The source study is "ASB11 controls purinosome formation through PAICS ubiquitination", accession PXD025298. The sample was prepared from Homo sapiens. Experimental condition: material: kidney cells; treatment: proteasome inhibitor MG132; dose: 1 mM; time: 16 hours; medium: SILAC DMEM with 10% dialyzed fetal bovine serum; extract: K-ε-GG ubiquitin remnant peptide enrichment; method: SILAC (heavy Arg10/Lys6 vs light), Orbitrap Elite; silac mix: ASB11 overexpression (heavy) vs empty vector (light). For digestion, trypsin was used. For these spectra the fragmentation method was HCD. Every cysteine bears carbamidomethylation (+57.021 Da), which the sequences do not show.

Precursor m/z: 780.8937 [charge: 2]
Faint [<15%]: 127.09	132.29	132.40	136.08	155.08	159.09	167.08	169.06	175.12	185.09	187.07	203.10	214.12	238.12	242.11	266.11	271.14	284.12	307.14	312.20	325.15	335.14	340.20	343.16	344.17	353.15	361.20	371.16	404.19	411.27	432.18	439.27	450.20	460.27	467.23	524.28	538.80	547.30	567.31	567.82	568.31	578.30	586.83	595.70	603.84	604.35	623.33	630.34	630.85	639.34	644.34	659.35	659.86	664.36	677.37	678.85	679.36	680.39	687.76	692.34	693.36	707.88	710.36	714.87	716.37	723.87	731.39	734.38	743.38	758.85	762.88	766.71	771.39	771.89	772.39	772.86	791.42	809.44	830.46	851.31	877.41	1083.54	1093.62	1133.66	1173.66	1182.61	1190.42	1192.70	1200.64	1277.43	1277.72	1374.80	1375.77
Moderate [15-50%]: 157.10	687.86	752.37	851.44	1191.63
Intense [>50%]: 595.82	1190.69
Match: EGPSPK(gg)VEYVWR
Match probability: 99%
Other candidates: none
Chemical formula: C71H105N19O21; Monoisotopic mass: 1559.7732 Da; Intensity explained: 60%; Bond coverage: 10 of 11; From protein: Stearoyl-CoA desaturase (SCD, O00767); Order not fixed by the main ion series: P5-K6
Annotation: internal GP-28 = 127.09, Y immonium = 136.08, internal GP = 155.08, internal PS-28 = 157.10, W immonium = 159.09, internal PS-18 = 167.08, b(2)-18 = 169.06, y(1) = 175.12, internal PS = 185.09, b(2) = 187.07, internal GPS = 242.11, b(3)-18 = 266.11, b(3) = 284.12, internal PK(gg)-28 = 312.20, internal PK(gg) = 340.20, a(4) = 343.16, y(2)-17 = 344.17, b(4)-18 = 353.15, y(2) = 361.20, b(4) = 371.16, internal PK(gg)V = 439.27, y(3) = 460.27, internal PSPK(gg) = 524.28, internal PK(gg)VE = 568.31, y(8)^2 = 595.82, y(4) = 623.33, y(9)^2 = 639.34, y(10)-18^2 = 678.85, y(10)-18^2 13C = 679.36, y(10)^2 = 687.86, b(6)-18 = 692.34, y(11)^2 = 716.37, y(5) = 752.37, prec-18^2 = 771.89, prec-18^2 13C = 772.39, y(6) = 851.44